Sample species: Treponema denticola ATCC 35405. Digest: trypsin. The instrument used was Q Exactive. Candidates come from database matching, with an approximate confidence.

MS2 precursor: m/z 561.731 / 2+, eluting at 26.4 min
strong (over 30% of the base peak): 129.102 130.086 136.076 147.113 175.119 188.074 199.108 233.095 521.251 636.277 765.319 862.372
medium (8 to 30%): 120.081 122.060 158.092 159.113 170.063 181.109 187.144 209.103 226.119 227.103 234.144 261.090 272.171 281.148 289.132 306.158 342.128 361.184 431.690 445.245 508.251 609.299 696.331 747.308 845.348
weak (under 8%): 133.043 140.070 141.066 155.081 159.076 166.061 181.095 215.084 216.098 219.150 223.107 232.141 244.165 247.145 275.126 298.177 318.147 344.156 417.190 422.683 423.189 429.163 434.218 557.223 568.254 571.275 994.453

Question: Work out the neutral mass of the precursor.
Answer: 1121.447 Da, the result of (m/z minus 1.00728) times 2.

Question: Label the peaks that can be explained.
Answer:
862.372  y(7)
521.251  y(4)
765.319  y(6)
636.277  y(5)
175.119  y(1)
233.095  a(2)
199.108  internal EP-CO
227.103  internal EP
431.690  y(7)^2
261.090  b(2)
158.092  y(1)-NH3
342.128  internal PED
747.308  y(6)-H2O
289.132  y(2)-NH3
306.158  y(2)
845.348  y(7)-NH3
434.218  y(3)
216.098  internal SQ
422.683  y(7)-H2O^2
557.223  internal PEDSQ
417.190  y(3)-NH3
429.163  internal PEDS

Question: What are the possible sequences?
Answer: MEPEDSQMR [very strong]

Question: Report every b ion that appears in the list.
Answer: b2.

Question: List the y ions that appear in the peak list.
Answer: y1, y2, y3, y4, y5, y6 and y7.

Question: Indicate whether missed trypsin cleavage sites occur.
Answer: The peptide contains none.